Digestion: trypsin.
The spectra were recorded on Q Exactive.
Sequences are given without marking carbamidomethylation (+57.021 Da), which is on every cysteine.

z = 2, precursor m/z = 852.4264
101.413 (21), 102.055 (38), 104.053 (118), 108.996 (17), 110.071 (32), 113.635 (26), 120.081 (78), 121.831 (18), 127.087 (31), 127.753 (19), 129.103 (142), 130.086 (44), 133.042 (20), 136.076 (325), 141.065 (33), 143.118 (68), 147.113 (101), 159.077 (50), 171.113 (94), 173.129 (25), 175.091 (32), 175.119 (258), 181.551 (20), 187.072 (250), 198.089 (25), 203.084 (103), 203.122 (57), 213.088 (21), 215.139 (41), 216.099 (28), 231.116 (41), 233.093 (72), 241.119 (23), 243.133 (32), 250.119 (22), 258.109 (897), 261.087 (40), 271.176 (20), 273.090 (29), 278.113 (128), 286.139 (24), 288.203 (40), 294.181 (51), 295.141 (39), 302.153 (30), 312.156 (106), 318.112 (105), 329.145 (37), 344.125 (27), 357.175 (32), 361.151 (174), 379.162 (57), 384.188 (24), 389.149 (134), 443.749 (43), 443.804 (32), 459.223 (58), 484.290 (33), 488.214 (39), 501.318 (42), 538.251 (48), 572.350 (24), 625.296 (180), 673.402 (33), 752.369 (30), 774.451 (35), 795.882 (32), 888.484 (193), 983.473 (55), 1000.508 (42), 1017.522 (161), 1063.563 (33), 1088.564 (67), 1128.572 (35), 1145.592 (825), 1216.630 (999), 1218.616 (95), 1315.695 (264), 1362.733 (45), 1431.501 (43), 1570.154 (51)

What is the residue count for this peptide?
The peptide is 17 residues long.

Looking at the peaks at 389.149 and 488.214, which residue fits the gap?
The residue mass of valine (V) is 99.068, which matches the gap of 99.065.

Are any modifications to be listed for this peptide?
Negative.

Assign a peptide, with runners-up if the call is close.
ADAMVAGAENTTANVLR 0.99

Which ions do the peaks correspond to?
102.06: imm E
104.05: imm M
143.12: int. VA-CO
159.08: a2
171.11: int. VA
175.09: int. AM-CO
175.12: y1
187.07: b2
198.09: int. NT-H2O
203.08: int. AM
203.12: int. MV-CO
216.10: int. NT
231.12: int. MV
258.11: b3
271.18: y2-NH3
288.20: y2
302.15: int. AMV
318.11: int. DAM
329.15: int. AGAE
361.15: a4
389.15: b4
484.29: y4-NH3
488.21: b5
501.32: y4
572.35: y5
673.40: y6
774.45: y7
888.48: y8
1000.51: y9-NH3
1017.52: y9
1088.56: y10
1128.57: y11-NH3
1145.59: y11
1216.63: y12
1315.70: y13

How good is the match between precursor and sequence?
The m/z should be 852.4227 in theory, so the error is +4.3 ppm.